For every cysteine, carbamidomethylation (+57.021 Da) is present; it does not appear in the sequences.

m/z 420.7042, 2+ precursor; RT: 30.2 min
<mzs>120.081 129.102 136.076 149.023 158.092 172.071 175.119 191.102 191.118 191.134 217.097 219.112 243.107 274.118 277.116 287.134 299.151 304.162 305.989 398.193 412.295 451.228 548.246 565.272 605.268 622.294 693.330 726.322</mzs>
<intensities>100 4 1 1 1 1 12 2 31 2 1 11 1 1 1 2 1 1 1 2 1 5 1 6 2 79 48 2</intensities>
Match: FAGNFER [0.99]
Bond coverage: 6 of 6
From protein: Rhomboid domain-containing protein 2 (RHBDD2, Q6NTF9)
Protein positions: 86-92
Organism: Homo sapiens
Precursor neutral mass: 839.394 Da
Order taken from the database: none
Fragment assignments: y1 +R = 175.12, y2 +E = 304.16, y3 +F = 451.23, y4 +N = 565.27, y5 +G = 622.29, y6 +A = 693.33, b2 +FA = 219.11, y1-NH3 = 158.09, y2-NH3 = 287.13, y4-NH3 = 548.25, y5-NH3 = 605.27, a2 = 191.12, int. GN = 172.07, int. AGN = 243.11, int. FE = 277.12, Imm-F = 120.08

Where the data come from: Organism: Homo sapiens. Proteins were cut into peptides with trypsin. Precursor fragmentation: HCD.